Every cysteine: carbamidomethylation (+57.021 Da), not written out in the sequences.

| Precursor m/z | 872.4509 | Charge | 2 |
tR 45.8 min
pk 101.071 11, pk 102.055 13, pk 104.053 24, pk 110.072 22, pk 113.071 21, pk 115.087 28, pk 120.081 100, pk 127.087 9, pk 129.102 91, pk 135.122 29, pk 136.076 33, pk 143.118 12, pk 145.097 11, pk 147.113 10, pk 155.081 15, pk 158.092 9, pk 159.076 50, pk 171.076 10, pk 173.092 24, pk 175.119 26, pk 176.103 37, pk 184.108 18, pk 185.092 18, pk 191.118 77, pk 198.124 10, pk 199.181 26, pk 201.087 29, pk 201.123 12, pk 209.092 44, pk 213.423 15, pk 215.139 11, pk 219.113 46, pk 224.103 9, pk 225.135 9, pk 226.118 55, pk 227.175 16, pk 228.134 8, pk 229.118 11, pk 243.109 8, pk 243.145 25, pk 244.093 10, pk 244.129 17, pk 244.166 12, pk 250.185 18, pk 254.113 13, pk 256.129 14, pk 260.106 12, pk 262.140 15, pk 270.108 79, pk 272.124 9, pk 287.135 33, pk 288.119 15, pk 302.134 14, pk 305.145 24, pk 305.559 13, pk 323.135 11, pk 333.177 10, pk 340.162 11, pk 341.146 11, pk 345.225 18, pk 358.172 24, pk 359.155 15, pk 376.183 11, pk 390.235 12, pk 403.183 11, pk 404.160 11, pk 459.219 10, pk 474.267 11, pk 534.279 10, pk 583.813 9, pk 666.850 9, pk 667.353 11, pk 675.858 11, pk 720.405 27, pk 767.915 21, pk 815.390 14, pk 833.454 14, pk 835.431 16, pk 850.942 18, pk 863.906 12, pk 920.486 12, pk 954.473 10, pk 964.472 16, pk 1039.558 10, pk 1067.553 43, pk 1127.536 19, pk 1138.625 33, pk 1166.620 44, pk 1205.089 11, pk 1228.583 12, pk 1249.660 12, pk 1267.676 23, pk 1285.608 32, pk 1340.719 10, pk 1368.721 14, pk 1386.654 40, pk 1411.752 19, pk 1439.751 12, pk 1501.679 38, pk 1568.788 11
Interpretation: ILTERGYSFVTTAER(cit) (fairly high)
Elemental formula: C77H122N20O26
Monoisotopic mass: 1742.8839 Da
Error: +1.9 ppm
Intensity explained: 35%
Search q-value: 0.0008
Neutral mass: 1742.887 Da
Residues the ladder does not order: T3-Y7
Ion assignments:
- imm F, 120.081
- y1-17, 159.076
- b10, 1166.620
- b9, 1067.553
- y1, 176.103
- y2-18, 287.135
- imm Y, 136.076
- a10, 1138.625
- a2, 199.181
- y3-18, 358.172
- y2, 305.145
- b11, 1267.676
- a13, 1411.752
- b2, 227.175
- y3-17, 359.155
- y2-17, 288.119
- b7, 833.454
- internal-TAE, 302.134
- b12, 1368.721
- imm E, 102.055
- b13, 1439.751
- b8, 920.486
- b11-18, 1249.660
- internal-TTAE, 403.183
- b12-18^2, 675.858
- b14, 1568.788
- y3, 376.183
- y4-18, 459.219
- a9, 1039.558
- a12, 1340.719
- b9^2, 534.279
- b10^2, 583.813
- y1-18, 158.092

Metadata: Sample from Mus musculus. Conditions of this sample: treatment: pulsed SILAC heavy lysine diet. Enzymatic digestion was performed using trypsin. Precursors were fragmented using HCD.